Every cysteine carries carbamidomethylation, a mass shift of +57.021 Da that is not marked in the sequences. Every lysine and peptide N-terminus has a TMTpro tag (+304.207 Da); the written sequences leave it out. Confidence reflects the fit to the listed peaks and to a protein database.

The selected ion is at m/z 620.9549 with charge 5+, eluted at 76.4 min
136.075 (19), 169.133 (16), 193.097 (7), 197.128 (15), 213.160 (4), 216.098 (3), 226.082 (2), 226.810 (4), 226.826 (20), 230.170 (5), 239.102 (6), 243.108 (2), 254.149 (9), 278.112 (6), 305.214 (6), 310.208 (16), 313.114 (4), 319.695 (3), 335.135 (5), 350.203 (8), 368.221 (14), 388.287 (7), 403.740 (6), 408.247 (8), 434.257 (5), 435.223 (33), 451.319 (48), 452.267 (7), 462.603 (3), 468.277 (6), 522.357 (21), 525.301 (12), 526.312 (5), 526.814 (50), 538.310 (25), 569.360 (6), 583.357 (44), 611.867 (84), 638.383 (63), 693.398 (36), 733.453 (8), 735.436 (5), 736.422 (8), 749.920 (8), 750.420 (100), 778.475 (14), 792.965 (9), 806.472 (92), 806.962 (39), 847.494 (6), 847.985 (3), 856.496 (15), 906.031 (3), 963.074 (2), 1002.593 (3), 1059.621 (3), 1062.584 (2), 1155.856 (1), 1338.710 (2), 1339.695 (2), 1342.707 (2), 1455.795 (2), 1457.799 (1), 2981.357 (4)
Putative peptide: EADKLGYNLVVLDSQNNPAK - 99%
Mods: only the fixed ones | Formula: C119[13C]21H229N29[15N]6O42 | Precursor mass error: -0.2 ppm | Bonds covered: 15 of 19 | Measured neutral mass: 3099.738 Da | Order taken from the database: A2-K4, L12-D13, S14-Q15
Fragment ions: 136.075 = imm. Y, 213.160 = int. LV, 216.098 = int. SQ, 243.108 = int. QN, 278.112 = int. YN, 305.214 = intact tag, 310.208 = y3²⁺, 335.135 = int. GYN, 434.257 = b1, 451.319 = y1, 522.357 = y2, 526.814 = b4²⁺, 583.357 = b5²⁺, 611.867 = b6²⁺, 693.398 = b7²⁺, 733.453 = y4, 750.420 = b8²⁺, 806.962 = b9²⁺, 847.494 = y5, 847.985 = b10-NH3²⁺, 856.496 = b10²⁺, 906.031 = b11²⁺, 1062.584 = y7

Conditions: Protein digestion was performed with trypsin. Tandem mass spectra were obtained on Orbitrap Fusion Lumos.